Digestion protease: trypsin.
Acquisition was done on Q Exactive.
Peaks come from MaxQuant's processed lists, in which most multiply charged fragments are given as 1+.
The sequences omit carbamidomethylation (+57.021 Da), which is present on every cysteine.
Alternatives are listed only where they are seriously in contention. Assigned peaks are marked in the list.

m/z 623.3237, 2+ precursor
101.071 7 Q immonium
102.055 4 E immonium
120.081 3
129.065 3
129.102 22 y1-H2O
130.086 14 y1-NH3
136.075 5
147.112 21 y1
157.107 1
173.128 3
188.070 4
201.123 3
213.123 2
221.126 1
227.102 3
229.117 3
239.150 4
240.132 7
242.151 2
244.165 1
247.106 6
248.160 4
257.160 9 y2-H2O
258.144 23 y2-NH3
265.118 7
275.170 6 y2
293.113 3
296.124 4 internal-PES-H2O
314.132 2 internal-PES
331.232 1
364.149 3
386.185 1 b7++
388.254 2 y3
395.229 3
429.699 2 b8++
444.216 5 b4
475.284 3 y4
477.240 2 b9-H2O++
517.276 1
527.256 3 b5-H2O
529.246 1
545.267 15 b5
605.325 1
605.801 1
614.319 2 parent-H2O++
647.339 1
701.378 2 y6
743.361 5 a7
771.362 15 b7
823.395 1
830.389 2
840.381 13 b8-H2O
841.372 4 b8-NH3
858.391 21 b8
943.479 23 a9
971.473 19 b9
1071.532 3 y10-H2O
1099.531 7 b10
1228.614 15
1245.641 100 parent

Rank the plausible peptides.
RGTETPESLQK (0.99)